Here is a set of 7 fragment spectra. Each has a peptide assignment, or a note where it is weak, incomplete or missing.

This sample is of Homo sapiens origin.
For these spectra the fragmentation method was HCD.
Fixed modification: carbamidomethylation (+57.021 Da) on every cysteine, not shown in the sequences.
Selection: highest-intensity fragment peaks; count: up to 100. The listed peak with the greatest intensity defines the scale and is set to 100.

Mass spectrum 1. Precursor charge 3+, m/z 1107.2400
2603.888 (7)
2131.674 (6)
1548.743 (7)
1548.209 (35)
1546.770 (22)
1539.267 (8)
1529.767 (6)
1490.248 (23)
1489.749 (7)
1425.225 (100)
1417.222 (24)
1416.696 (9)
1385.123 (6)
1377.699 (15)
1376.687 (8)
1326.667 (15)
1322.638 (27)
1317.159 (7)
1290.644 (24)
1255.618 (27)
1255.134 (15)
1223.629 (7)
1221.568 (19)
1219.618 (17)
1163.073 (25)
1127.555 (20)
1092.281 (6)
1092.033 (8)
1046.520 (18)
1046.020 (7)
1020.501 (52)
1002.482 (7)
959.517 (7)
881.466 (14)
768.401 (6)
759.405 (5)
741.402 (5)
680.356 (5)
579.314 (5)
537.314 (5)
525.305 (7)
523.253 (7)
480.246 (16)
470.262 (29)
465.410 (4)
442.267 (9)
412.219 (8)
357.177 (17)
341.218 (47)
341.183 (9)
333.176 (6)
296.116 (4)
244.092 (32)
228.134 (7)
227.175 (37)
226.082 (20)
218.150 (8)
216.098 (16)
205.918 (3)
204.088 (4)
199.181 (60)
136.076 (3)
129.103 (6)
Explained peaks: 1046.020 y20^2+; 1127.555 y21^2+ +Y; 1163.073 y22^2+ +A; 1219.618 y23^2+ +I; 1255.134 y24^2+ +A; 1290.644 y25^2+ +A; 1376.687 y27^2+ +TA; 1425.225 y28^2+ +P; 1489.749 y29^2+ +E; 1546.770 y30^2+ +N; 227.175 b2 +II; 341.218 b3 +N; 470.262 b4 +E; 881.466 b9; 1317.159 y26-H2O^2+; 1416.696 y28-NH3^2+; 199.181 a2; 226.082 internal-GGE-H2O; 244.092 internal-GGE; 136.076 immonium Y; 1046.520 y20^2+ isotope; 1490.248 y29^2+ isotope
Sequence: IINEPTAAAIAYGLDKKGCAGGEKNVLIFDLG selected as M+1 (weak); alternatively IINEPTAAAIAYGLDKKGCAGGEKN[Deamidated]VLIFDLG (very weak)
Observed mass: 3318.698 Da (M+1 peak)

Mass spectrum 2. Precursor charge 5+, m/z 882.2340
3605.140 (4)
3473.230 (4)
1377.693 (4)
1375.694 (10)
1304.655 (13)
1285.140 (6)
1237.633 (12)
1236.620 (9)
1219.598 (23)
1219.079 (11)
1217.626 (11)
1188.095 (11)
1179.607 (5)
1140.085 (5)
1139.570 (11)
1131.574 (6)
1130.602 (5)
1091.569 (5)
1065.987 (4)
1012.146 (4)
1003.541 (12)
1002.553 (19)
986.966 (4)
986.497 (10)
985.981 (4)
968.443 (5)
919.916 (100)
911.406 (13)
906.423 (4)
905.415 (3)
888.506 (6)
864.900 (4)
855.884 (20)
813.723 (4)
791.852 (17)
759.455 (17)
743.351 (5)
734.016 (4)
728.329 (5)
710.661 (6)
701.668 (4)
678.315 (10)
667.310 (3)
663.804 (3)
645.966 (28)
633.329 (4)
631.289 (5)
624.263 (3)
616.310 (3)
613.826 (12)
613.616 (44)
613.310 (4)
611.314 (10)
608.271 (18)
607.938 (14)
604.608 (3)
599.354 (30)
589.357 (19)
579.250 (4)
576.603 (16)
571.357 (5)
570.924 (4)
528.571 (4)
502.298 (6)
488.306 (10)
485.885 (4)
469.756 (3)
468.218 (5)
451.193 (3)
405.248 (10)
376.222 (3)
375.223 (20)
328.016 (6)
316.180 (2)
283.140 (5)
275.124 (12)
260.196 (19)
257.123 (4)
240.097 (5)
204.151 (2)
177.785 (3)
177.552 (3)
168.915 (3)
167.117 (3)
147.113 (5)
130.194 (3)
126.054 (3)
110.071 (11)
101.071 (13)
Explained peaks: 147.113 y1 +K; 260.196 y2 +L; 375.223 y3 +D; 488.306 y4 +I; 589.357 y5 +T; 759.455 y7 +GL; 888.506 y8 +E; 1002.553 y9 +N; 1130.602 y10 +Q; 1217.626 y11 +S; 1304.655 y12 +S; 1375.694 y13 +A; 985.981 y19^2+; 1139.570 y22^2+ +PPI; 1188.095 y23^2+ +P; 1236.620 y24^2+ +P; 275.124 b2 +HH; 663.804 b10^2+; 791.852 b12^2+ +QQ; 855.884 b13^2+ +Q; 570.924 b13^3+; 919.916 b14^2+ +Q; 613.616 b14^3+; 968.443 b15^2+ +P; 645.966 b15^3+; 678.315 b16^3+ +P; 710.661 b17^3+ +P; 1219.079 b20^2+ +PPI; 1179.607 y23-NH3^2+; 911.406 b14-NH3^2+; 257.123 internal-QQ; 283.140 internal-PAN; 405.248 internal-PPPI; 468.218 internal-PANGQ; 502.298 internal-PPPPI; 599.354 internal-PPPPPI; 101.071 immonium Q; 110.071 immonium H
Sequence: HHHQQQHHQQQQQQPPPPPIPANGQQASSQNEGLTIDLK (very strong)
Chemical formula: C187H288N64O61; Theoretical neutral mass: 4406.1401 Da; From protein: Non-POU domain-containing octamer-binding protein (NONO, Q15233); Observed mass: 4406.134 Da

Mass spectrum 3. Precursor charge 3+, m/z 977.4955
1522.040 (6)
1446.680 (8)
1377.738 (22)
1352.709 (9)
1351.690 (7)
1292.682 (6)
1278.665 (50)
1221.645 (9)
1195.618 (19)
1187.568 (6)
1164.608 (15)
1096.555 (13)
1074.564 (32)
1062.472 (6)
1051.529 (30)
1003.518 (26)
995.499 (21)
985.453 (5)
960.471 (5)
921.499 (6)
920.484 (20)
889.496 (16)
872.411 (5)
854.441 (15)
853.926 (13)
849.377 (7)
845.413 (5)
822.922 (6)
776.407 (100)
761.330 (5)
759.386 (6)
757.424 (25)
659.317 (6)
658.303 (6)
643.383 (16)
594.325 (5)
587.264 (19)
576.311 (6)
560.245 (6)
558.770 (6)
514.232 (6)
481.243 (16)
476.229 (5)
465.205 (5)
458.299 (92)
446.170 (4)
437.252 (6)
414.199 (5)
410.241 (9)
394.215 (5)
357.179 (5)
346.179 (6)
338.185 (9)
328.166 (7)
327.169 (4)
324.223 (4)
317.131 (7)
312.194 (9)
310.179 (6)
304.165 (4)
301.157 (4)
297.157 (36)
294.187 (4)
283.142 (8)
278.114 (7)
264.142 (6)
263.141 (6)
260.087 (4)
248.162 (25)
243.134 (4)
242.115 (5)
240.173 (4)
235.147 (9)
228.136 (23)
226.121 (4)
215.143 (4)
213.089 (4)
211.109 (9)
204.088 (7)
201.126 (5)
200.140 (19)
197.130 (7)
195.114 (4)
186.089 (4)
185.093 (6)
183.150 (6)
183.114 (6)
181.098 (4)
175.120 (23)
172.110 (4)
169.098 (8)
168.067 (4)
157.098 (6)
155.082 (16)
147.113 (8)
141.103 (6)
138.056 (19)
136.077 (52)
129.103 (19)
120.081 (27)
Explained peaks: 175.120 y1 +R; 338.185 y2 +Y; 437.252 y3 +V; 776.407 y6 +PNQ; 889.496 y7 +L; 1074.564 y9 +AN; 1221.645 y10 +F; 1278.665 y11 +G; 1377.738 y12 +V; 920.484 y16^2+; 849.377 b8; 759.386 y6-NH3; 1096.555 y19-H2O^2+; 1187.568 b11-NH3; 304.165 internal-VGF; 328.166 internal-AQQ; 357.179 internal-NLE; 414.199 internal-NLEG; 120.081 immonium F; 136.077 immonium Y
Sequence: SSTM[Oxidation]VAQQKNLEGYVGFANLPNQVYR (strong)
Chemical formula: C128H200N36O41S; Theoretical neutral mass: 2929.4392 Da; From protein: Septin-7 (SEPTIN7, Q16181); Observed mass: 2929.465 Da
Likely interfering peptide: MGQLGLGNQTDAVPSPAQIMYNGQPITK/3 at m/z 977.16, with 147.113 y1; 248.162 y2; 317.131 b3; 458.299 y4; 643.383 y6; 757.424 y7; 1051.529 y9; 1164.608 y10; 1292.682 y11

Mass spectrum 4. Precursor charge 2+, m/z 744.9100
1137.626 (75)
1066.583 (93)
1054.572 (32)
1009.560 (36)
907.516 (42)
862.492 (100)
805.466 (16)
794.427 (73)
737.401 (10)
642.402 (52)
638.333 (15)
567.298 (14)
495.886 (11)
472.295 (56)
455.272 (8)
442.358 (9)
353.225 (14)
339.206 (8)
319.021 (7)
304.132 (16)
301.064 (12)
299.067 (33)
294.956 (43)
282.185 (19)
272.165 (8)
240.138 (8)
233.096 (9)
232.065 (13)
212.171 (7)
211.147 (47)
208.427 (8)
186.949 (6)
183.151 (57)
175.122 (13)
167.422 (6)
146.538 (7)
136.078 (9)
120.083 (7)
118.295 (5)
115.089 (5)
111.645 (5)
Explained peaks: 175.122 y1 +R; 472.295 y4 +PIS; 642.402 y6 +GL; 805.466 y7 +Y; 862.492 y8 +G; 1009.560 y9 +F; 1066.583 y10 +G; 1137.626 y11 +A; 455.272 y4-NH3; 211.147 a2; 282.185 internal-PLA; 339.206 internal-PLAG; 120.083 immonium F; 136.078 immonium Y
Sequence: [Acetyl]-VPLAGFGYGLPISR (strong)
Chemical formula: C71H109N17O18; Theoretical neutral mass: 1487.8137 Da; From protein: [Pyruvate dehydrogenase (acetyl-transferring)] kinase isozyme 1, mitochondrial (PDK1, Q15118); Observed mass: 1487.805 Da

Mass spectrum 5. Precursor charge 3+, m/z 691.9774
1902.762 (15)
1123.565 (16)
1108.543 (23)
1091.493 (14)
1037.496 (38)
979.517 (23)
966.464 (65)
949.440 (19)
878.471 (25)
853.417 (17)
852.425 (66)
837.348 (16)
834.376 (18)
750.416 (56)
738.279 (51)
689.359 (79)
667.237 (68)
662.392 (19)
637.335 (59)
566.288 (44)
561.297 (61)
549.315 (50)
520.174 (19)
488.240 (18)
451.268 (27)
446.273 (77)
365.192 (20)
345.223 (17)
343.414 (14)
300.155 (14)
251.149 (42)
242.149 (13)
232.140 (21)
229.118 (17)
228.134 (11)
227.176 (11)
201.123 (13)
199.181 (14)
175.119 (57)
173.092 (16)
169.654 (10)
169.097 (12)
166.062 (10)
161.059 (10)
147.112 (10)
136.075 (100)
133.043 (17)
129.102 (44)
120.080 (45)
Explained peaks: 175.119 y1 +R; 232.140 y2 +G; 345.223 y3 +I; 446.273 y4 +T; 561.297 y5 +D; 689.359 y6 +Q; 852.425 y7 +Y; 966.464 y8 +N; 1037.496 y9 +A; 1108.543 y10 +A; 520.174 b4; 667.237 b5 +F; 738.279 b6 +A; 837.348 b7 +V; 949.440 y8-NH3; 1091.493 y10-NH3; 201.123 internal-VE-CO; 229.118 internal-VE; 300.155 internal-AVE; 120.080 immonium F; 136.075 immonium Y
Sequence: M[Oxidation]EENFAVEAANYQDTIGR (very strong)
Chemical formula: C87H132N24O33S; Theoretical neutral mass: 2072.9109 Da; From protein: Vimentin (VIM, P08670); Observed mass: 2072.910 Da
Likely interfering peptide: IHNLALNCCTQLADLYR/3 at m/z 692.34, with 251.149 b2; 365.192 b3; 451.268 y3; 549.315 b5; 637.335 y5; 750.416 y6; 878.471 y7; 979.517 y8

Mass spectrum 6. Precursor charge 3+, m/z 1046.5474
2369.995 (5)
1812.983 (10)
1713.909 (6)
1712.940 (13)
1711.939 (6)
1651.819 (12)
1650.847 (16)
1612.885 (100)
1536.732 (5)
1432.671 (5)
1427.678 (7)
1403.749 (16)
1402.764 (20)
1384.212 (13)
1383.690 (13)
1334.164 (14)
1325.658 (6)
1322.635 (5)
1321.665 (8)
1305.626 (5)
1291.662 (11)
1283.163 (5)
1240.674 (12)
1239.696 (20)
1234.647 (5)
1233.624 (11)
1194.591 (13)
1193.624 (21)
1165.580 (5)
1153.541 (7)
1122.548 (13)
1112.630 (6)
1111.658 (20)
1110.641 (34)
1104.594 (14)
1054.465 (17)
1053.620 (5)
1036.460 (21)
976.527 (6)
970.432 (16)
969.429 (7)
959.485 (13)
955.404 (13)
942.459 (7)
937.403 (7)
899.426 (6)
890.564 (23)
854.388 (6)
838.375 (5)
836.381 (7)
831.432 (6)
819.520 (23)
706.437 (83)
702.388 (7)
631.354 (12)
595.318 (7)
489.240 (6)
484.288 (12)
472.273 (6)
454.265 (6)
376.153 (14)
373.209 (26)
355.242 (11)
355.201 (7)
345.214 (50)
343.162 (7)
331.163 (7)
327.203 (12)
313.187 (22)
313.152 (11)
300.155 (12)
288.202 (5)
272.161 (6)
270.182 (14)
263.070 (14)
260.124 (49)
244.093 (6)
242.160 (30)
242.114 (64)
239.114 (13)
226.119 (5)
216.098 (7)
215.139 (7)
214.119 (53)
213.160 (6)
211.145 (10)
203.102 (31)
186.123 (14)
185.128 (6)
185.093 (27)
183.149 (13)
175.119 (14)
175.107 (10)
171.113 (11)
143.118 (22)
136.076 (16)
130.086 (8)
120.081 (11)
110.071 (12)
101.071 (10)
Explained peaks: 175.119 y1 +R; 288.202 y2 +L; 706.437 y6; 819.520 y7 +L; 890.564 y8 +A; 1053.620 y9 +Y; 1110.641 y10 +G; 1239.696 y11 +E; 1402.764 y12 +Y; 1612.885 y14 +PI; 1711.939 y15 +V; 345.214 y6-NH3^2+; 270.182 internal-GIV; 110.071 immonium H; 136.076 immonium Y
Sequence: [Carbamyl]-TGIVMDSGDGVTHIVPIYEGYALPHAILR (strong)
Chemical formula: C141H221N37O42S; Theoretical neutral mass: 3136.6016 Da; From protein: Beta-actin-like protein 2 (ACTBL2, Q562R1); Observed mass: 3136.620 Da

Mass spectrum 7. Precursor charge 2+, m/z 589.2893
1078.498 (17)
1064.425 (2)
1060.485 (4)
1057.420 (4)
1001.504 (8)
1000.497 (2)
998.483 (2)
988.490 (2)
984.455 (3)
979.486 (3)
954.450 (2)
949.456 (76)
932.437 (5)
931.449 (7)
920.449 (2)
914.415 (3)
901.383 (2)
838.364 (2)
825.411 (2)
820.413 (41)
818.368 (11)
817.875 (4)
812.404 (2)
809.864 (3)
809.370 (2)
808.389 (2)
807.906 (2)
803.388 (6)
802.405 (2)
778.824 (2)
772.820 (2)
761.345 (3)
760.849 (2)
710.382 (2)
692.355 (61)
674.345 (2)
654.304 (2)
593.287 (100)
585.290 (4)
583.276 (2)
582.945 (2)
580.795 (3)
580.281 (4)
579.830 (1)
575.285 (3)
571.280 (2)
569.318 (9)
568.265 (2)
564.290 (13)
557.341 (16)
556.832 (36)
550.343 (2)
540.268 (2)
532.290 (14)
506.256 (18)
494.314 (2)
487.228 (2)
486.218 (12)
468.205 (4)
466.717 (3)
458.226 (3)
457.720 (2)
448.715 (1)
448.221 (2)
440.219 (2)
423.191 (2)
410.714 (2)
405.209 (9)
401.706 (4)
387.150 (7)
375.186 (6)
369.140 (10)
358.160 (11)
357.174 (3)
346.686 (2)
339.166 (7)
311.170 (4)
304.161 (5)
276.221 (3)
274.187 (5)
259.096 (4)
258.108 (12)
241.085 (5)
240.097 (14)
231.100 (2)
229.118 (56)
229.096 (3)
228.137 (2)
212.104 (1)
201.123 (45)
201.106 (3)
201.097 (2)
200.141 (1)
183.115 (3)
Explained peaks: 304.161 y2 +ER; 405.209 y3 +T; 506.256 y4 +T; 593.287 y5 +S; 692.355 y6 +V; 820.413 y7 +Q; 410.714 y7^2+; 949.456 y8 +E; 1078.498 y9 +E; 229.118 b2 +VE; 358.160 b3 +E; 486.218 b4 +Q; 585.290 b5 +V; 674.345 y6-H2O; 802.405 y7-H2O; 803.388 y7-NH3; 401.706 y7-H2O^2+; 931.449 y8-H2O; 932.437 y8-NH3; 466.717 y8-NH3^2+; 1060.485 y9-H2O; 468.205 b4-H2O; 568.265 b5-NH3; 654.304 b6-H2O; 201.123 a2; 458.226 a4; 580.281 prec-H2O^2+; 240.097 internal-EQ-H2O; 258.108 internal-EQ; 339.166 internal-EQV-H2O; 357.174 internal-EQV; 369.140 internal-EEQ-H2O; 387.150 internal-EEQ
Sequence: VEEQVSTTER (very strong)
Chemical formula: C47H80N14O21; Theoretical neutral mass: 1176.5622 Da; From protein: Cullin-4A (CUL4A, Q13619); Observed mass: 1176.564 Da